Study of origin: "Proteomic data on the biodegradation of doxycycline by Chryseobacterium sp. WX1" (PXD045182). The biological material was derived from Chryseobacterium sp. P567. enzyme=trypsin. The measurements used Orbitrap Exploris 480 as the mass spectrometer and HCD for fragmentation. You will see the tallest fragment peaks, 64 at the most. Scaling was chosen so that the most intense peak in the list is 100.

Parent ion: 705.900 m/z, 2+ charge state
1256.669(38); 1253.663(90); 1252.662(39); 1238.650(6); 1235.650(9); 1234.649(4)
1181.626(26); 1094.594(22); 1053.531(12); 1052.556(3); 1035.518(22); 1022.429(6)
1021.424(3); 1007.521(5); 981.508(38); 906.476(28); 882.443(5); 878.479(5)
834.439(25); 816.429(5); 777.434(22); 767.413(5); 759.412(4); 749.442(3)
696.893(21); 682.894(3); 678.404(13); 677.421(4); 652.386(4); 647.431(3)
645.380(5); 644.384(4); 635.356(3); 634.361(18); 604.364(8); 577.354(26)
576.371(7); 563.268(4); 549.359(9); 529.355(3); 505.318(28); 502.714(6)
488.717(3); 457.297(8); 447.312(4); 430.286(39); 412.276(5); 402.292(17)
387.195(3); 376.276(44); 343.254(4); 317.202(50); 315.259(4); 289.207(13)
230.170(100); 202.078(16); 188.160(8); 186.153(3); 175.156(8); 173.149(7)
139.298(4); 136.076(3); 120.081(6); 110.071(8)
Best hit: (tmt)-SLFEAEEK(tmt)
Assignment confidence: 95%
PTMs: a TMT 6/10/11-plex tag on the N-terminus and a TMT 6/10/11-plex tag on K8
Calculated monoisotopic mass: 1409.7808 Da
Explained intensity: 58%
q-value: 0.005
Precursor neutral mass: 1409.785 Da
Order not shown by the fragments: E4-A5
Marked peaks: y1 at 376.276, y2 at 505.318, y3 at 634.361, y5 at 834.439, y6 at 981.508, y7 at 1094.594, b1 at 317.202, b2 at 430.286, b3 at 577.354, b5 at 777.434, b6 at 906.476, b7 at 1035.518, y5-H2O at 816.429, b2-H2O at 412.276, a1 at 289.207, a2 at 402.292, a3 at 549.359, a5 at 749.442, a6 at 878.479, a7 at 1007.521, precursor-H2O++ at 696.893, immonium F at 120.081, whole tag at 230.170